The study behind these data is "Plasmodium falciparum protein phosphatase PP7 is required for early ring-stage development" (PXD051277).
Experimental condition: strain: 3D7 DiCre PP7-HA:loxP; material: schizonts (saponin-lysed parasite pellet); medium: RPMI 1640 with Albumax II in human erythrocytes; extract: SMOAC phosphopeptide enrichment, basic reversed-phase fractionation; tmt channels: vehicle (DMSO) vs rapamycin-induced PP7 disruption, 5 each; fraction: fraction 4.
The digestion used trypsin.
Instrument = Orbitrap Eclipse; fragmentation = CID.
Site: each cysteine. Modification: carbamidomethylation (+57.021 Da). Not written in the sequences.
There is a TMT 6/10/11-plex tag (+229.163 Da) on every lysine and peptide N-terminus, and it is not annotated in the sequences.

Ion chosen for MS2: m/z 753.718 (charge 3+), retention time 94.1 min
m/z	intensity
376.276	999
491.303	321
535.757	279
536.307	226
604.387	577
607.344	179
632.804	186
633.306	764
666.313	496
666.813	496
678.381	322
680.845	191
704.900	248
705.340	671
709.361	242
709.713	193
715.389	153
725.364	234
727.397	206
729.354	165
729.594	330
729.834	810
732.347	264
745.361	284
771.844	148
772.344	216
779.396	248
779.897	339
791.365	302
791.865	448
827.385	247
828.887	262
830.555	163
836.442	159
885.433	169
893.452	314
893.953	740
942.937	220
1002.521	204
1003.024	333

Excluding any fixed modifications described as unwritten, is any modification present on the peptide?
Modified: yes (phosphorylation on S7).

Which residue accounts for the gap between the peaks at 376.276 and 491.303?
The observed gap, 115.027, agrees with the residue mass of aspartate (D), 115.027.

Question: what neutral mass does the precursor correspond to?
(m/z − 1.00728) × 3 = 2258.132 Da.

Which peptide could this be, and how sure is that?
ENERENS(ph)FNIILDK
Chance of being right: 99%
Alternative assignments: n/a

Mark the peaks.
376.276: y1+; 491.303: y2+; 535.757: b7-H3PO4++; 604.387: y3+; 666.313: b9-H3PO4++; 666.813: b9-H3PO4++ isotope; 771.844: b10++; 772.344: b10++ isotope; 779.396: b11-H3PO4++; 779.897: b11-H3PO4++ isotope; 830.555: y5+; 885.433: y12-NH3++; 893.452: b13-H3PO4++; 893.953: y12++

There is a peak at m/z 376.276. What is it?
The m/z 376.276 peak is y1+, meaning the last residue (K), charge 1+.

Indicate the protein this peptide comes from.
Uncharacterized protein (PF3D7_1229000, Q8I5C8), residues 1193 to 1206.

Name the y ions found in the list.
y1, y2, y3, y5 and y12.

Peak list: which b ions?
b10.